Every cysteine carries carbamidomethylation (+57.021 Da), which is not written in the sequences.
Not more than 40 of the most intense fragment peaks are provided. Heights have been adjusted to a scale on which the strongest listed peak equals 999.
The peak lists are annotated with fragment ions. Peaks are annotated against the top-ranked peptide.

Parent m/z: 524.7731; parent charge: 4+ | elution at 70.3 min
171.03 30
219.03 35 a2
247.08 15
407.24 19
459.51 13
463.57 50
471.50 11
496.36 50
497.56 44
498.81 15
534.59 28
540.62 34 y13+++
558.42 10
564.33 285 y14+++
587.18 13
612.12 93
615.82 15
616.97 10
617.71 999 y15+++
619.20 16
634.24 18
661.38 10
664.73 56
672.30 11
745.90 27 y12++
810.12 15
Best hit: DMCAEFLCKKLKIQSPK [high]
Modifications: only the fixed ones | Elemental formula: C91H154N24O26S3 | Calculated monoisotopic mass: 2095.0628 Da | Precursor error: +0.2 ppm | Matched intensity: 72% | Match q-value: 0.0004 | Protein's organism: Schizosaccharomyces pombe

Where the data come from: Sample species: Schizosaccharomyces pombe OY26. Recorded for this sample: strain: oy26; material: whole cell lysate; extract: in-gel digest with AspN. The proteins were cleaved with Asp-N. Mass spectrometer LTQ Orbitrap Elite, fragmentation CID. Fragment masses are of low resolution, good to about 0.5 m/z.